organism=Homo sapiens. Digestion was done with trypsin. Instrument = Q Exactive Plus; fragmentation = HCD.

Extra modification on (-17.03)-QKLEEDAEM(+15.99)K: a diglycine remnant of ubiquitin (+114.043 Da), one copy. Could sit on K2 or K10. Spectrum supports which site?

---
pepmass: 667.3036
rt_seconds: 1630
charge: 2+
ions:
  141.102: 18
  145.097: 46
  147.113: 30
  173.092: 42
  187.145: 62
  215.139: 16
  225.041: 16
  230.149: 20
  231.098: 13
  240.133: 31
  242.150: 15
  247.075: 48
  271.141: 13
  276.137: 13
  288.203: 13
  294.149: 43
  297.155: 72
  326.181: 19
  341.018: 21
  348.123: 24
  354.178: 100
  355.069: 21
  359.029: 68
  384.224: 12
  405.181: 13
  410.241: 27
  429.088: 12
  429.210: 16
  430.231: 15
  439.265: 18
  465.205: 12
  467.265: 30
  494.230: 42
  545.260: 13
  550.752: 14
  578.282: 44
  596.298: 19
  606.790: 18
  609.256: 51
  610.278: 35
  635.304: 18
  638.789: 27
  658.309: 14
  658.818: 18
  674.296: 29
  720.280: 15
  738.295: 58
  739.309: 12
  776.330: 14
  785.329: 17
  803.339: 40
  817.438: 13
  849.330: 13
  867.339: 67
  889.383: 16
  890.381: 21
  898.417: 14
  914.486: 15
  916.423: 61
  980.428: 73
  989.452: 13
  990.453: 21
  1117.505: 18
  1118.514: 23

Looking at b_2 at 354.178, y_7 at 867.339 and y_8 at 980.428, the match is with K2, not with K10. Site assignment: K2 ((-17.03)-QK(+114.04)LEEDAEM(+15.99)K).

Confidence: confident
Matched peaks: b_2 (354.178) | y_8 (980.428) | y_7 (867.339) | y_8-CH4SO (916.423) | y_6 (738.295) | y_5 (609.256) | y_2 (294.149) | y_4 (494.230) | y_7-CH4SO (803.339) | b_3 (467.265) | y_1 (147.113) | y_6-CH4SO (674.296) | internal AEM(+15.99) (348.123) | y_2-CH4SO (230.149) | b_4 (596.298) | a_2 (326.181) | a_3 (439.265) | precursor-CH4SO^2+ (635.304) | y_6-H2O (720.280) | y_4-CH4SO (430.231) | y_7-H2O (849.330) | y_3-H2O (405.181) | y_5-CH4SO (545.260) | y_2-H2O (276.137)